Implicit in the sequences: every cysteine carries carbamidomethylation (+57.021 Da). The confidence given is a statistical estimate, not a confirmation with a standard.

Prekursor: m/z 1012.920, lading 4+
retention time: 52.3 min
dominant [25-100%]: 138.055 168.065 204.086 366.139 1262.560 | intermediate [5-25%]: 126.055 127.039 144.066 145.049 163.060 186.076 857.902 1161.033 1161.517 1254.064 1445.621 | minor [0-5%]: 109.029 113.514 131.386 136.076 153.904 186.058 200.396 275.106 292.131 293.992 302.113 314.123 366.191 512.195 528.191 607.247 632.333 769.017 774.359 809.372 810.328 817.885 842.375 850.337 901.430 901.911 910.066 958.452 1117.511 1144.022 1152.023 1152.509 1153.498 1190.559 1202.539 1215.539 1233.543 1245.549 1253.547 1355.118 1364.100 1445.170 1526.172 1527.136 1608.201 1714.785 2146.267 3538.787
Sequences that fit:
1) YQN(+1727.61)NSPPTNDDEWKNNGVTK (high, 90%)
Modified residues: an N-glycan of composition HexNAc3Hex6Fuc1 on N3
Formula: C164H254N32O86
Matched intensity: 73%
Bond coverage: 7 of 19
Protein: Uroplakin-1b (Upk1b, Q9Z2C6)
Position in protein: 129-148
Species: Mus musculus
Precursor neutral mass: 4047.651 Da
Residues whose order the peaks leave open: Y1-Q2, P7-D10, D11-K14, N15-K20
Interpreted peaks: 136.076 immonium Y, 138.055 HexNAc fragment, 144.066 HexNAc fragment, 168.065 HexNAc-2H2O, 186.076 HexNAc-H2O, 204.086 HexNAc, 275.106 b2-NH3, 292.131 b2, 366.139 HexHexNAc, 512.195 HexHexNAcFuc, 528.191 Hex2HexNAc, 607.247 b5, 632.333 y6, 774.359 Y0(3+), 809.372 y14(2+), 857.902 y15(2+), 901.430 y16(2+), 958.452 y17(2+), 1161.033 Y0(2+), 1190.559 y10, 1262.560 Y1(2+), 1364.100 Y2(2+), 1526.172 Y4(2+), 1714.785 y15

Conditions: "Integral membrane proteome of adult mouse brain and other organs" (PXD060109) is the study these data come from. The material is from Mus musculus. The sample: genotype: wild type; material: bladder; extract: integral membrane fraction (carbonate-extracted); time: adult. The enzyme used for digestion was trypsin.